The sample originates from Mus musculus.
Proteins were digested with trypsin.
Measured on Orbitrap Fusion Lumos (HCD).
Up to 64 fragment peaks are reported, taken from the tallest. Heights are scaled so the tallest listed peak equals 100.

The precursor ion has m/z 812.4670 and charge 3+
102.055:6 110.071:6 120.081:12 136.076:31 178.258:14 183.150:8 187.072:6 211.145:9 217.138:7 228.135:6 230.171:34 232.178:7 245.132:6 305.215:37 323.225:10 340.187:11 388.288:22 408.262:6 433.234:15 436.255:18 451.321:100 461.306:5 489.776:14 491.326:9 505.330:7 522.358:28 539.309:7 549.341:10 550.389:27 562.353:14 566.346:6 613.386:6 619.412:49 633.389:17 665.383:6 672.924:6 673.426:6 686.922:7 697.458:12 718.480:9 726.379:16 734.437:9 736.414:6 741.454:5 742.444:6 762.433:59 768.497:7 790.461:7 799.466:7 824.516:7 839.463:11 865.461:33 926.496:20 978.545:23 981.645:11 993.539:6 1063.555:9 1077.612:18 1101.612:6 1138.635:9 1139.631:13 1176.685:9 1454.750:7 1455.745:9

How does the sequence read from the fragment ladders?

Precursor (3+) at m/z 812.4670: neutral mass 2434.379 Da.

y ladder, starting at 19.018 for water plus a proton, read from the C-terminus:
y1 451.321: +432.303 = K(+304.21)
y2 566.346: +115.025 = D
y3 726.379: +160.033 = C(+57.02)
y4 839.463: +113.084 = L/I
y5 926.496: +87.033 = S
y6 1063.555: +137.059 = H
y 1454.750: +391.195 = residues left unassigned
Intact peptide (MH+) less the final y ion: 980.64 = residues left unassigned

Beginning at a proton (1.007), read the b ions from the N-terminus:
b1 436.255: +435.248 = M with the terminal +304.21
b2 549.341: +113.086 = L/I
b3 981.645: +432.304 = K(+304.21)

That gives (+304.21)-MLK(+304.21)<391.195>HSLC(+57.02)DK(+304.21); these steps do not settle the rest. Leu and Ile weigh the same, so both are written L.

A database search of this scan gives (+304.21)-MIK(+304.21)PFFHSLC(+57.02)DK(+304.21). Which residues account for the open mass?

PFF weighs 391.190, for the gap of 391.195.
Calculated mass 2434.369 Da; observed 2434.379 Da.

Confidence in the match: firm, 99%
What each peak is: H immonium (110.071), F immonium (120.081), cleaved tag (305.215), a1 (408.262), b1 (436.255), y1 (451.321), b3++ (491.326), b2 (549.341), y2 (566.346), b5++ (613.386), b6++ (686.922), y3 (726.379), y4 (839.463), y5 (926.496), b3 (981.645), y6 (1063.555), y9 (1454.750), y9 M+1 (1455.745)
Likely co-fragmented peptide: (+304.21)-ATSTAELVVQGEEVVPAK(+304.21) (3+, m/z 812.80): y2 (522.358), y3 (619.412), b4 (665.383), y4 (718.480), b5 (736.414), b6 (865.461), b7 (978.545), b8 (1077.612), b9 (1176.685)